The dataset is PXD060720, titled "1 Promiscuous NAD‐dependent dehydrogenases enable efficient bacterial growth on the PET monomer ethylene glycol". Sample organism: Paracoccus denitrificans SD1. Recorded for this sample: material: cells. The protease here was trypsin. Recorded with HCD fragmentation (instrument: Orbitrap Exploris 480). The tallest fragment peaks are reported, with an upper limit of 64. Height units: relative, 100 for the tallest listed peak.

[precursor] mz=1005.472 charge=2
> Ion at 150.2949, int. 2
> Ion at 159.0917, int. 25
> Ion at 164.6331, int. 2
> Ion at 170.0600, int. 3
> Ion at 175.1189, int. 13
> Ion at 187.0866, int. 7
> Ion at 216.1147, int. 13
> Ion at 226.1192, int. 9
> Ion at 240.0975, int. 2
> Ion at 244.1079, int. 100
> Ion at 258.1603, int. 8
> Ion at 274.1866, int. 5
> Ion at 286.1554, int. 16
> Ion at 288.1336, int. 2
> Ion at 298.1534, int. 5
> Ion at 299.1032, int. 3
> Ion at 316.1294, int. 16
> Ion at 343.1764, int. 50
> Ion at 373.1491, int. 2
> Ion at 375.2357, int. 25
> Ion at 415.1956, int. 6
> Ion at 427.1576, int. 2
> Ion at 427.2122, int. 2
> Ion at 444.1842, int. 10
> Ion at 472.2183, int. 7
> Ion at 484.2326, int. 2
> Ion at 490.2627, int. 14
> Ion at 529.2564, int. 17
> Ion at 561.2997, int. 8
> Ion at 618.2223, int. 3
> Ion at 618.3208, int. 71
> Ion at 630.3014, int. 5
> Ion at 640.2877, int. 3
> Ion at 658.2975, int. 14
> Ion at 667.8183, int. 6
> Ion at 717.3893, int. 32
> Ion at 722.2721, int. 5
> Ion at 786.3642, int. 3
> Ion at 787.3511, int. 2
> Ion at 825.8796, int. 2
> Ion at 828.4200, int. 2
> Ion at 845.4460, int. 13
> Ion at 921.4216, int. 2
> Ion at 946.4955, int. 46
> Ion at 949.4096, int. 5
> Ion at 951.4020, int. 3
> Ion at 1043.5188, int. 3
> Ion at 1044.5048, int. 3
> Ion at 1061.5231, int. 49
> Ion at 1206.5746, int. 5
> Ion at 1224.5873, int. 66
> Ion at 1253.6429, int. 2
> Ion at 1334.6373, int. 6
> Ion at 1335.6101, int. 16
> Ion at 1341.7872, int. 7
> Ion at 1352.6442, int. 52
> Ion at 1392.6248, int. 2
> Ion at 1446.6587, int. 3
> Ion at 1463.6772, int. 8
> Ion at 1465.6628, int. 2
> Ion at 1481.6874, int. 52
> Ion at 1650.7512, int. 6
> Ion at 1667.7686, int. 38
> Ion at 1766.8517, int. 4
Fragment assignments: W immonium at 159.0917; y_1 at 175.1189; a_2 at 216.1147; b_2 at 244.1079; internal-WV-CO at 258.1603; y_2 at 274.1866; internal-WV at 286.1554; internal-WE-CO at 288.1336; internal-WE at 316.1294; b_3 at 343.1764; y_3 at 375.2357; internal-VWE at 415.1956; y_4 at 490.2627; b_4 at 529.2564; y_5 at 561.2997; y_6 at 618.3208; a_5 at 630.3014; b_5-H2O at 640.2877; b_5 at 658.2975; y_12-H2O²⁺ at 667.8183; y_7 at 717.3893; b_6 at 786.3642; y_14-NH3²⁺ at 825.8796; y_8-NH3 at 828.4200; y_8 at 845.4460; y_9 at 946.4955; y_10-H2O at 1043.5188; y_10-NH3 at 1044.5048; y_10 at 1061.5231; y_11-H2O at 1206.5746; y_11 at 1224.5873; y_12-H2O at 1334.6373; y_12-NH3 at 1335.6101; y_12 at 1352.6442; b_11 at 1392.6248; y_13-H2O at 1463.6772; y_13 at 1481.6874; y_14-NH3 at 1650.7512; y_14 at 1667.7686
Matches:
* GWVWEQYDTQVGADTVR (prob. 0.99)
Formula: C90H128N24O29
Theoretical neutral mass: 2008.9279 Da
Intensity explained: 89%
Backbone bonds with an ion: 15 of 16
Protein match: Phosphoribosylformylglycinamidine synthase subunit PurL (purL, A1B943)
Location: 412-428
Neutral mass: 2008.929 Da